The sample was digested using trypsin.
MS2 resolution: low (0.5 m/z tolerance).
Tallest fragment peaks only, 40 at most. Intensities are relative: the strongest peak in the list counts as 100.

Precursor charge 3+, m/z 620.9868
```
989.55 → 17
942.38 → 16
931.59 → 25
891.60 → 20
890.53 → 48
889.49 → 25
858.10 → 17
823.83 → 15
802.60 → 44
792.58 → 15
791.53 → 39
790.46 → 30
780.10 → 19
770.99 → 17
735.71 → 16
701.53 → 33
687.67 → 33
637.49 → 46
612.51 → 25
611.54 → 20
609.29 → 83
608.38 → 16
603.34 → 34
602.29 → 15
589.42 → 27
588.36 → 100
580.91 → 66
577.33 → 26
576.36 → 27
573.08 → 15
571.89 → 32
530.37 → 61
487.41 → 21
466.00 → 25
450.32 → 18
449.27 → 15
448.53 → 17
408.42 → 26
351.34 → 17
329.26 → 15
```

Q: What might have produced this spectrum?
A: DGRPFNQDETITLAGVK
Estimated confidence: confident
Lower-ranked matches: n/a

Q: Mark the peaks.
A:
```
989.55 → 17 [?]
942.38 → 16 [?]
931.59 → 25 [y9]
891.60 → 20 [?]
890.53 → 48 [?]
889.49 → 25 [?]
858.10 → 17 [b16(2+)]
823.83 → 15 [?]
802.60 → 44 [y8]
792.58 → 15 [?]
791.53 → 39 [?]
790.46 → 30 [?]
780.10 → 19 [b14(2+)]
770.99 → 17 [b14-18(2+)]
735.71 → 16 [?]
701.53 → 33 [y7]
687.67 → 33 [b12(2+)]
637.49 → 46 [b11(2+)]
612.51 → 25 [?]
611.54 → 20 [?]
609.29 → 83 [?]
608.38 → 16 [?]
603.34 → 34 [?]
602.29 → 15 [?]
589.42 → 27 [y6+i]
588.36 → 100 [y6]
580.91 → 66 [b10(2+)]
577.33 → 26 [?]
576.36 → 27 [?]
573.08 → 15 [?]
571.89 → 32 [b10-18(2+)]
530.37 → 61 [b9(2+)]
487.41 → 21 [y5]
466.00 → 25 [b8(2+)]
450.32 → 18 [?]
449.27 → 15 [?]
448.53 → 17 [?]
408.42 → 26 [b7(2+)]
351.34 → 17 [y7(2+)]
329.26 → 15 [b3]
```